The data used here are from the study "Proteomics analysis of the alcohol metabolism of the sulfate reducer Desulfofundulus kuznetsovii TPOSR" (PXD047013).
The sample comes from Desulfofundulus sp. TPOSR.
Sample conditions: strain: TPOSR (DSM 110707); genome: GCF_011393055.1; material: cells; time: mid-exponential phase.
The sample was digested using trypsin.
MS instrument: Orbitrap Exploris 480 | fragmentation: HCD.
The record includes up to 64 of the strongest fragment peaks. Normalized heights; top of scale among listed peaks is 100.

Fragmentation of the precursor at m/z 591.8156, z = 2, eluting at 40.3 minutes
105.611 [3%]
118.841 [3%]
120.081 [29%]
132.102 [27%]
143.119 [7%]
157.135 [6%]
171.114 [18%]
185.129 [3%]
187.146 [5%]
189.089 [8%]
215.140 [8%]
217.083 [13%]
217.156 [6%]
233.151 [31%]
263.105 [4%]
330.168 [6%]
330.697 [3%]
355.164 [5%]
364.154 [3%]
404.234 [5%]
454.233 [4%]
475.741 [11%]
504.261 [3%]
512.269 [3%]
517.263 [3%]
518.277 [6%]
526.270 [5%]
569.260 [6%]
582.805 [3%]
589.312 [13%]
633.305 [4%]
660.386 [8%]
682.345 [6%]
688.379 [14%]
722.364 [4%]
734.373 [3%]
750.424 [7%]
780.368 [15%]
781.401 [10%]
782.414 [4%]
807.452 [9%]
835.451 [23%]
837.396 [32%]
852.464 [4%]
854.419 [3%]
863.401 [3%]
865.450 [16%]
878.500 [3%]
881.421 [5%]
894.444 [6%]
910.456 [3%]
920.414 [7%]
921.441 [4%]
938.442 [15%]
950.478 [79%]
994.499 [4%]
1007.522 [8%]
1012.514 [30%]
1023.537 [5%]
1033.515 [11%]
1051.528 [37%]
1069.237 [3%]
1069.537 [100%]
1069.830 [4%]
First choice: LGFDRVFDTL
Conf.: 50%
Could also be: IGFDRVFDTL, probability 50%
Neutral mass: 1181.617 Da
Interpreted peaks under the best match: 120.081 Imm-F; 132.102 y1; 143.119 a2; 171.114 b2; 189.089 int DT-28; 215.140 y2-18; 217.083 int DT; 233.151 y2; 263.105 int FD; 330.168 y3-18; 364.154 int FDT; 475.741 b8^2; 517.263 b9-18^2; 518.277 int FDRV; 526.270 b9^2; 582.805 parent-18^2; 589.312 b5; 660.386 a6; 688.379 b6; 750.424 y6; 807.452 a7; 835.451 b7; 865.450 y7; 950.478 b8; 994.499 y8-18; 1012.514 y8; 1023.537 a9; 1033.515 b9-18; 1051.528 b9; 1069.537 y9